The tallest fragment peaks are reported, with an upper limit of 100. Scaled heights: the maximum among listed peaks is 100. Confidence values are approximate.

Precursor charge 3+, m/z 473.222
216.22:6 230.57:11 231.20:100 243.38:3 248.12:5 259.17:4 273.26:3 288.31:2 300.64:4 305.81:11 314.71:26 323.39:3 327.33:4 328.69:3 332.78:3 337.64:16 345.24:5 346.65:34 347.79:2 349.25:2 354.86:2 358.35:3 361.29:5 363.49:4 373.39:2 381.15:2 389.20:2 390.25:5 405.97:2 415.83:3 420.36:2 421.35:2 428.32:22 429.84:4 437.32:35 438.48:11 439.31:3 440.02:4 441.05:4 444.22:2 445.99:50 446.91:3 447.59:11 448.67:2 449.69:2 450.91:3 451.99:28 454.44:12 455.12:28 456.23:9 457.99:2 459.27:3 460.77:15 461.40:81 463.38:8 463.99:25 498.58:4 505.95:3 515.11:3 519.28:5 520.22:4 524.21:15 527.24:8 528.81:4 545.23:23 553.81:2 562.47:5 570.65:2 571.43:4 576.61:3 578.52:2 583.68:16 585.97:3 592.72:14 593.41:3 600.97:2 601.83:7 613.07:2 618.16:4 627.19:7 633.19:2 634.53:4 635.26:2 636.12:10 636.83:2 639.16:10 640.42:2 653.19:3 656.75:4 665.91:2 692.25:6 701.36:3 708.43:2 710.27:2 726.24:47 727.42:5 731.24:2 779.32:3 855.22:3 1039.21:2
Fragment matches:
ion	m/z
y2+	248.12
b6-H2O++	337.64
b6++	346.65
y3+	361.29
y7-H2O++	428.32
y7++	437.32
b8++	447.59
y4+	524.21
b5-H2O+	527.24
b5+	545.23
y10-H2O++	592.72
b11++	636.12
y5+	639.16
b6+	692.25
y6+	726.24
y6+ iso1	727.42
b7+	779.32
Possible sequences:
#1 SKEEAM(ox)SDYITK, firm
Modified residues: oxidation on M6
Calculated monoisotopic mass: 1416.6443 Da
Bond coverage: 7 of 11
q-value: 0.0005

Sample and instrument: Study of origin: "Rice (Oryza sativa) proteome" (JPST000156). The sample is from Oryza sativa. The sample: material: undifferentiated cultured cells; extract: tryptic digest; fraction: SCX fraction 2. Digestion was done with trypsin. MS instrument: LTQ Orbitrap. Fragment masses are of low resolution, good to about 0.5 m/z.